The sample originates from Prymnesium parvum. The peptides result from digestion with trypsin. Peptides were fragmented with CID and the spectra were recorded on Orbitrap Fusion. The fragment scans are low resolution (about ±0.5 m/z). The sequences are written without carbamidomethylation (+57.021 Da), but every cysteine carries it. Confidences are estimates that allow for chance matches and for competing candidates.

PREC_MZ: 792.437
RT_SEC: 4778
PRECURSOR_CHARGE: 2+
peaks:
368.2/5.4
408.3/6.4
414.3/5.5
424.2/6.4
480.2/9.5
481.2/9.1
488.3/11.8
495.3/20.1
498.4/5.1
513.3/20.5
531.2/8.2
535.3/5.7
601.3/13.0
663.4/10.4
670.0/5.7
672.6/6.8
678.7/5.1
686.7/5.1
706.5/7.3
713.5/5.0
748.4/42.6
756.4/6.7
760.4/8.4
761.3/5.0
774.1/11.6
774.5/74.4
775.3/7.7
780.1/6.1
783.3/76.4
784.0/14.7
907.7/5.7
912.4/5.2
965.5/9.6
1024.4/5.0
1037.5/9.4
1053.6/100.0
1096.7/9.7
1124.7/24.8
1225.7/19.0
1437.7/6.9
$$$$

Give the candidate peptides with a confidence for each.
SASLTAPNGLAIGNAVK
Certainty: secure
Next best: nothing close

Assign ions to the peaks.
* 414.3 = y4-NH3+
* 488.3 = y5+
* 513.3 = b6-H2O+
* 531.2 = b6+
* 601.3 = y6+
* 670.0 = y14++
* 713.5 = y15++
* 783.3 = precursor-H2O++
* 912.4 = b10+
* 965.5 = b11-H2O+
* 1053.6 = y11+
* 1096.7 = b12+
* 1124.7 = y12+
* 1225.7 = y13+
* 1437.7 = b16+

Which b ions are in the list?
b6, b10, b12 and b16.